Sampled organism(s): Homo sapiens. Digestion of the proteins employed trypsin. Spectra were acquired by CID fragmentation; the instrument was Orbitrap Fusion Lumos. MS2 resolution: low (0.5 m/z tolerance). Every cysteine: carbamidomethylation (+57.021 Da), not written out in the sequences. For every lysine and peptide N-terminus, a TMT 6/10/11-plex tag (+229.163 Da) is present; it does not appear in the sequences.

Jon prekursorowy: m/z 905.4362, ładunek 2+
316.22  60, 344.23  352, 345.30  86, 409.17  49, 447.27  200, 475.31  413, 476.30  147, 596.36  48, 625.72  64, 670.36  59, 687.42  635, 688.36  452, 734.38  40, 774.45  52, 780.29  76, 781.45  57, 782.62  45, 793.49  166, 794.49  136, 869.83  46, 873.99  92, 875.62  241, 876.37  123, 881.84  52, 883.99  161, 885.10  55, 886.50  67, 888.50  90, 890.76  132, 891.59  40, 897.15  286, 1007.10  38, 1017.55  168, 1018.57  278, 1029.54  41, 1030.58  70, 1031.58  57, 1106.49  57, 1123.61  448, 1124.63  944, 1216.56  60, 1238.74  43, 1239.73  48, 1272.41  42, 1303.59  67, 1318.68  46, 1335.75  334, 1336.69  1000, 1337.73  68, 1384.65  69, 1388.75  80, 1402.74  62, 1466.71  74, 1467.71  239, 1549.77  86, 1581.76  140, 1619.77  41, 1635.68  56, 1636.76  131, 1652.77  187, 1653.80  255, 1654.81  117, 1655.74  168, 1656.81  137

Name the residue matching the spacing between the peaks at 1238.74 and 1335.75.
Observed 97.01, residue mass 97.05, matched to proline (P).

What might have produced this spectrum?
1. NMPDSENPTSVFSR 0.99

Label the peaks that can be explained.
687.42 b4 | 1123.61 y10 | 475.31 b2 | 344.23 b1 | 1335.75 y12 | 1018.57 y9-H2O | 875.62 a6 | 447.27 a2 | 1017.55 b7 | 793.49 y7 | 476.30 b2 13C | 1466.71 y13 | 1384.65 b11-NH3 | 886.50 b6-NH3 | 316.22 a1 | 670.36 b4-NH3 | 1106.49 y10-NH3 | 1635.68 b13 | 774.45 b5 | 409.17 y3 | 1318.68 y12-NH3 | 1238.74 y11

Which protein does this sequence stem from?
S100P-binding protein (S100PBP, Q96BU1), residues 227 to 240.

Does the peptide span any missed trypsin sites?
No.